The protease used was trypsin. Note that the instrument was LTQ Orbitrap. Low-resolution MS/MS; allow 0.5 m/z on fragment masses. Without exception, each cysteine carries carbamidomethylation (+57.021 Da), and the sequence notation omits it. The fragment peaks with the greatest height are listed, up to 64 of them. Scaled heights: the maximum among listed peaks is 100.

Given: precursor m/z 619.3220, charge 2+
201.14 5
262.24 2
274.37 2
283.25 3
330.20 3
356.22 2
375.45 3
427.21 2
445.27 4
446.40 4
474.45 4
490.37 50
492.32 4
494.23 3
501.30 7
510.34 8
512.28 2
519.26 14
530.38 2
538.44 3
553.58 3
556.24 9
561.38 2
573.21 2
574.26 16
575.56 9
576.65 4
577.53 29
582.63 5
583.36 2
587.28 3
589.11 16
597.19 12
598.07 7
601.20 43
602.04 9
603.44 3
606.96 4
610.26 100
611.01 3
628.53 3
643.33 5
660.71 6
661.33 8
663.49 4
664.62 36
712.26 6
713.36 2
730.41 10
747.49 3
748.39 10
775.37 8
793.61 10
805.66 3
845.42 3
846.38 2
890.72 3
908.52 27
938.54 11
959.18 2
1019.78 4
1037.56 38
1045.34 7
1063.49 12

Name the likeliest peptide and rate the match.
1. SIEDESSPLVR(+6) (very strong, 99%)

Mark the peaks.
490.37 = y4 | 577.53 = y5 | 664.62 = y6 | 793.61 = y7 | 908.52 = y8 | 1037.56 = y9 | 519.26 = y9(2+) | 201.14 = b2 | 330.20 = b3 | 445.27 = b4 | 574.26 = b5 | 661.33 = b6 | 748.39 = b7 | 845.42 = b8 | 262.24 = y2-H2O | 427.21 = b4-H2O | 556.24 = b5-H2O | 643.33 = b6-H2O | 730.41 = b7-H2O | 610.26 = precursor-H2O(2+)

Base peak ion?
It is precursor-H2O(2+) at m/z 610.26: the whole peptide after loss of water.

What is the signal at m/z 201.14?
At m/z 201.14 the ion is b2, which denotes the first 2 residues (SI), charge 1+.

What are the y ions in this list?
y4, y5, y6, y7, y8 and y9.